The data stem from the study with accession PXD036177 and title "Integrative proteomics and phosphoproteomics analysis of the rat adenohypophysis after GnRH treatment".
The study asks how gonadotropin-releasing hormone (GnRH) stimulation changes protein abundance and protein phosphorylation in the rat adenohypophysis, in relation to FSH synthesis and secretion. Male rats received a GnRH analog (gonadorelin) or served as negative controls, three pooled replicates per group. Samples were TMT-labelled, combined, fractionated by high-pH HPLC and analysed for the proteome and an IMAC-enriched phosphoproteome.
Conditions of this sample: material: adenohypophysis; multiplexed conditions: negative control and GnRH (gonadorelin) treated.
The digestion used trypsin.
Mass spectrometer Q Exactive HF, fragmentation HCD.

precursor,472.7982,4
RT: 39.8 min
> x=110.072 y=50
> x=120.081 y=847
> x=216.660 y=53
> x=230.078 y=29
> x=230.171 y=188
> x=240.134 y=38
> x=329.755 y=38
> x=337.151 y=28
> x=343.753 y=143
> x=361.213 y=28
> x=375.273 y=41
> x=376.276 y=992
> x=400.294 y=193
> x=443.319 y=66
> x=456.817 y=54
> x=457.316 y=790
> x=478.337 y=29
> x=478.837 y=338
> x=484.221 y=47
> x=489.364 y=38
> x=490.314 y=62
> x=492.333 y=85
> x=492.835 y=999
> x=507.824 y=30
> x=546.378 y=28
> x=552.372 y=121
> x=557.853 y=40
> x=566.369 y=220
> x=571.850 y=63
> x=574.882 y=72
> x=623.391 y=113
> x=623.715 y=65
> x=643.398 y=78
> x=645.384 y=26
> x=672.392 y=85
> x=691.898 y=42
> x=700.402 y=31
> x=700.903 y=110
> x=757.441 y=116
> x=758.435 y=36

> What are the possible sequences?
[TMT6plex]-K[TMT6plex]VINAFND[Dehydrated]GLK[TMT6plex]
Chance of being right: 90%
Alternative assignments: nothing close

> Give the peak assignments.
imm. F	120.08
whole tag	230.17
b2^2	343.75
y1	376.28
b3^2	400.29
b4^2	457.32
y2	489.36
b5^2	492.84
y3	546.38
b6-NH3^2	557.85
b6^2	566.37
b7^2	623.39
y4	643.40
b9-NH3^2	691.90
y5	757.44

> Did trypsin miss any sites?
1 found, after K1.

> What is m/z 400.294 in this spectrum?
The annotation at m/z 400.294 is b3^2, which stands for the first 3 residues (KVI), charge 2+.

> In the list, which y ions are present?
y1, y2, y3, y4 and y5.